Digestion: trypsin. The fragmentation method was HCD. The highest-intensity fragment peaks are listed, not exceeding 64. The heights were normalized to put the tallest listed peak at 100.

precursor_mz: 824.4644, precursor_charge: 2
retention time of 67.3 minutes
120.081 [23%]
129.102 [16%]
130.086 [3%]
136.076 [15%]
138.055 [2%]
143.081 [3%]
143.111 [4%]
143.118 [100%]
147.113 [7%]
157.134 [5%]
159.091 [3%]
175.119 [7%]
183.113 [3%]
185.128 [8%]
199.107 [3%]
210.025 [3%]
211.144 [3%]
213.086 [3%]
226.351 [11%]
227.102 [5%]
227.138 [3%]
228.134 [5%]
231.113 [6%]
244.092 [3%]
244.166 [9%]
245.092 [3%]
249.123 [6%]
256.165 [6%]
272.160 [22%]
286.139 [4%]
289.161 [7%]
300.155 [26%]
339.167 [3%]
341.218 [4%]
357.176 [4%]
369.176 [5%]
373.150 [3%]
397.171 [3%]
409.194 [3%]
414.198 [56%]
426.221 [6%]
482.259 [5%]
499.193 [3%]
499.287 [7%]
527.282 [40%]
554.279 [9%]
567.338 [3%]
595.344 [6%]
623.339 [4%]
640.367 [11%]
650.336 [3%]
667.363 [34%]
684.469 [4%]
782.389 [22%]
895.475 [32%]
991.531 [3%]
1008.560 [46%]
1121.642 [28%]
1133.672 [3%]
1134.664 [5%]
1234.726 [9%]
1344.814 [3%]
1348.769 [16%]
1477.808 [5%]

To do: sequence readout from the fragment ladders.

Precursor: m/z 824.4644; charge: 2+; neutral mass: 1646.914 Da.

Stepping through the y ions from the C-terminus, beginning from water plus a proton (19.018):
y1 175.119: +156.101 = R
y2 289.161: +114.042 = N
y3 426.221: +137.060 = H
y4 554.279: +128.058 = Q
y5 667.363: +113.084 = L/I
y6 782.389: +115.026 = D
y7 895.475: +113.086 = L/I
y8 1008.560: +113.085 = L/I
y9 1121.642: +113.082 = L/I
y10 1234.726: +113.084 = L/I
y11 1348.769: +114.043 = N
y12 1477.808: +129.039 = E
Whole peptide (MH+) minus the last y ion: 170.11 = L/I with the terminal +57.02

b ions: N-terminus first, starting mass one proton (1.007):
b2 300.155: +299.148 = a gap that may be L/I + W (this step gives no order)
b3 414.198: +114.043 = N
b4 527.282: +113.084 = L/I
b5 640.367: +113.085 = L/I

Sequence matched: (cam)-LENLLLLDLQHNR (theoretical mass 1646.910 Da). The steps do not tell L from I, so the letters chosen there are not shown by the ladders.

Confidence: 90%
Assigned peaks:
a1	143.118
y1	175.119
int NL	228.134
int EN	244.092
a2	272.160
y2	289.161
b2	300.155
int ENL-H2O	339.167
int NLL	341.218
int ENL	357.176
b3-NH3	397.171
y3-NH3	409.194
b3	414.198
y3	426.221
a4	499.287
b4	527.282
y4	554.279
b5-NH3	623.339
b5	640.367
y5-NH3	650.336
y5	667.363
y6	782.389
y7	895.475
y8-NH3	991.531
y8	1008.560
y9	1121.642
y10	1234.726
y11	1348.769
y12	1477.808